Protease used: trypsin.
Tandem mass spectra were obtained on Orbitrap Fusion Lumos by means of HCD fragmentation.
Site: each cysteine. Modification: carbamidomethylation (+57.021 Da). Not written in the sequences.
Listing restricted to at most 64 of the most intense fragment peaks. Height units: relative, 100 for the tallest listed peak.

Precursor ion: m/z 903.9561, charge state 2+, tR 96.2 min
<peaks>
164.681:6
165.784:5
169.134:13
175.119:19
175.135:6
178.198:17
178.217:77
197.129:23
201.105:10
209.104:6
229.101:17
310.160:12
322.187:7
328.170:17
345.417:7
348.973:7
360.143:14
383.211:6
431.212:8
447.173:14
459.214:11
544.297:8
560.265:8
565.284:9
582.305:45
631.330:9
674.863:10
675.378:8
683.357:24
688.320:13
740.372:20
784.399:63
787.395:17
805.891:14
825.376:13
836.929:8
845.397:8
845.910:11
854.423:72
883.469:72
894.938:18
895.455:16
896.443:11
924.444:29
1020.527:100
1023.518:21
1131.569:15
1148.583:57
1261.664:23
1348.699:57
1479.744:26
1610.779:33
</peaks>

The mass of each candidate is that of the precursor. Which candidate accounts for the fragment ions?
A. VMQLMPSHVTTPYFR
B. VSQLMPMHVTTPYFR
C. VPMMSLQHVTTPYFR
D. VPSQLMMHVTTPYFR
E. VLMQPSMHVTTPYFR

C, VPMMSLQHVTTPYFR.

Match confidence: 0.99
Labelled peaks: a(2) 169.134; y(1) 175.119; b(2) 197.129; internal-PM-CO 201.105; internal-PM 229.101; b(3)-H2O 310.160; y(2) 322.187; b(3) 328.170; internal-PMM 360.143; a(4) 431.212; internal-PMMS 447.173; b(4) 459.214; y(4)-NH3 565.284; y(4) 582.305; y(10)²⁺ 631.330; y(11)²⁺ 674.863; y(5) 683.357; internal-PMMSLQ 688.320; y(12)²⁺ 740.372; y(6) 784.399; b(7) 787.395; y(13)²⁺ 805.891; y(14)-NH3²⁺ 845.910; y(14)²⁺ 854.423; y(7) 883.469; precursor-H2O²⁺ 894.938; precursor-NH3²⁺ 895.455; a(8) 896.443; b(8) 924.444; y(8) 1020.527; b(9) 1023.518; y(9)-NH3 1131.569; y(9) 1148.583; y(10) 1261.664; y(11) 1348.699; y(12) 1479.744; y(13) 1610.779